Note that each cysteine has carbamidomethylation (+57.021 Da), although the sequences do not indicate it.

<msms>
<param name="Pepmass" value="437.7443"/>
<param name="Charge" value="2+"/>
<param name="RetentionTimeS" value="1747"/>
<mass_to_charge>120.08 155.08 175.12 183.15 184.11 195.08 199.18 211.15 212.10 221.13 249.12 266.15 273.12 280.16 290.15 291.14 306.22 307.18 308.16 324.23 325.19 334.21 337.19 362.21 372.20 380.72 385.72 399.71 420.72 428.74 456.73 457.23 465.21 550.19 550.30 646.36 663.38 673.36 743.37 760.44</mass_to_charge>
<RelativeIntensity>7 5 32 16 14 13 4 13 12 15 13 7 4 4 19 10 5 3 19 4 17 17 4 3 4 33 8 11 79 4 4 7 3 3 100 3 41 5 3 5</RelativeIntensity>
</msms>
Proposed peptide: NPLLFDR (probable)
Modifications: none
Elemental formula: C40H63N11O11
Matched intensity: 63%
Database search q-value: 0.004
Neutral mass: 873.474 Da
Order not fixed by the main ion series: L4-F5
Fragment ions: 120.08 [imm(F)] | 175.12 [y1] | 183.15 [int. PL-CO] | 184.11 [a2] | 195.08 [b2-NH3] | 211.15 [int. PL] | 212.10 [b2] | 273.12 [y2-NH3] | 290.15 [y2] | 307.18 [b3-H2O] | 308.16 [b3-NH3] | 324.23 [int. PLL] | 325.19 [b3] | 380.72 [y6++] | 428.74 [precursor-H2O++] | 550.30 [y4] | 646.36 [y5-NH3] | 663.38 [y5] | 760.44 [y6]

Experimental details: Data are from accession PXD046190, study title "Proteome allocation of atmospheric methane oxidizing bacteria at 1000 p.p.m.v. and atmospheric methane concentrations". The study covers Methylocystis rosea SV97 and Methylocapsa palsarum. The study asks how atmospheric methane-oxidizing bacteria adjust their proteome to grow on air. Filter cultures of three strains (Methylocapsa gorgona MG08, Methylocystis rosea SV97, Methylocapsa palsarum NE2) were grown on air (~1.9 p.p.m.v. CH4) for seven months or on ~1000 p.p.m.v. CH4 in air for two weeks. Their proteomes were compared by label-free LC-MS/MS. Sample conditions: strain: MG08; material: cells from filter culture. The digest was prepared with trypsin. Peptides were fragmented with HCD and the spectra were recorded on Orbitrap Exploris 480.